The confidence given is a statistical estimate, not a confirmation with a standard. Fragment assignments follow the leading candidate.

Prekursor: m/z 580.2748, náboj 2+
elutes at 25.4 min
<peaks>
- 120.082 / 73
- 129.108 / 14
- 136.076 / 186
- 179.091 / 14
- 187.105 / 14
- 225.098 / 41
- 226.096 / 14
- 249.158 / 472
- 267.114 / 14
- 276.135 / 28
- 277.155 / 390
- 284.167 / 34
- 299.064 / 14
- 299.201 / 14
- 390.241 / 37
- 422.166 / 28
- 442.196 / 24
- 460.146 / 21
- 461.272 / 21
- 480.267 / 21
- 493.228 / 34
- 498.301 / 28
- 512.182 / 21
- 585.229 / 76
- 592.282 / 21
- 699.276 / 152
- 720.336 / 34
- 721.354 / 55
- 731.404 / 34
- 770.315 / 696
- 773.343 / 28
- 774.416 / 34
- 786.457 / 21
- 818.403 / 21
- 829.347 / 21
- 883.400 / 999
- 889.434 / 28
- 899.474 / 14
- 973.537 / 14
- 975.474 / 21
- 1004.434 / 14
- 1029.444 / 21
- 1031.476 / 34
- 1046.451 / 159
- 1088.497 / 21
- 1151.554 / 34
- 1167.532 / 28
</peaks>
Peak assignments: y3 +C[Carbamidomethyl]DK (422.17) | y4 +Y (585.23) | y5 +N (699.28) | y6 +A (770.32) | y7 +I (883.40) | y7^2 (442.20) | y8 +Y (1046.45) | b2 +LY (277.16) | b3 +I (390.24) | b4 +A (461.27) | y8-NH3 (1029.44) | b6-NH3 (721.35) | a2 (249.16) | imm Y (136.08)
Top candidate: LYIANYC[Carbamidomethyl]DK, 99%
Modified residues: carbamidomethylation on C7; Molecular formula: C52H78N12O16S; Monoisotopic mass: 1158.5379 Da; Bond coverage: 6 of 8; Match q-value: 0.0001; Protein match: Random slug protein (CEY00_Acc23060, A0A2R6Q497); Residues: 94-102; Species: Actinidia chinensis; Precursor neutral mass: 1158.535 Da

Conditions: Organism(s): Actinidia chinensis. Extracellular vesicles (pollensomes) were isolated from the medium of kiwi pollen germinated in vitro and profiled by proteomics. The aim was to characterise the vesicle proteome and its markers such as ALIX homolog. The sample: material: extracellular vesicles from pollen; treatment: germinated pollen; medium: germination medium (10% sucrose, boric acid, calcium nitrate). The enzyme used for digestion was trypsin. The experiment used TripleTOF 6600 as its mass spectrometer.